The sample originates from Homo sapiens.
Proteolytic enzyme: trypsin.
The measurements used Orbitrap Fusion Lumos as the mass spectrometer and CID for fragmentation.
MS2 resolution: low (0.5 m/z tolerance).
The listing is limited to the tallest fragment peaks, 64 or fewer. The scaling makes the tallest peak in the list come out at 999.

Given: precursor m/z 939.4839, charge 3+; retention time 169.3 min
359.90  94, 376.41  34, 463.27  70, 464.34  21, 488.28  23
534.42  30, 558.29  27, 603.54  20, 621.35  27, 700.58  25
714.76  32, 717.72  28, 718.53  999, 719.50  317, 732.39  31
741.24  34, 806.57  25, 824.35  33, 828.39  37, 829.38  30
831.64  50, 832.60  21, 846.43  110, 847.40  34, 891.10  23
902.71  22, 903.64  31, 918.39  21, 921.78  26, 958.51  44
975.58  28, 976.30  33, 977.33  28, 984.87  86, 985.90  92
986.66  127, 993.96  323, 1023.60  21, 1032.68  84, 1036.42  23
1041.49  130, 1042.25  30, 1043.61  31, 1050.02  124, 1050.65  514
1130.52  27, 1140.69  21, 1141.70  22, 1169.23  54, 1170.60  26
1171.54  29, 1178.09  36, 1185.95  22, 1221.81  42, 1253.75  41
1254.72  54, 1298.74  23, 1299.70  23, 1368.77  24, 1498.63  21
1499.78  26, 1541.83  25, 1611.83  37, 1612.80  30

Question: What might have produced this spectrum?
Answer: LEDAESSNPNLQSLLSTDALPSASK[TMT6plex] (confidence 99%)

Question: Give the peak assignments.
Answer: 718.53 y5; 993.96 b19^2+; 719.50 y5 isotope; 1041.49 b20-H2O^2+ or b20-NH3^2+; 1050.02 b20^2+; 846.43 b8; 359.90 y5^2+; 985.90 y17^2+; 984.87 b19-H2O^2+; 831.64 y6; 1611.83 b15; 828.39 b8-H2O; 376.41 y1; 847.40 b8 isotope; 732.39 b7; 534.42 y3; 1612.80 b15 isotope; 558.29 b5; 1170.60 b11; 700.58 y5-H2O; 806.57 b15^2+; 1298.74 b12; 1299.70 b12 isotope; 902.71 y7; 832.60 y6 isotope

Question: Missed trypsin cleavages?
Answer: It has none.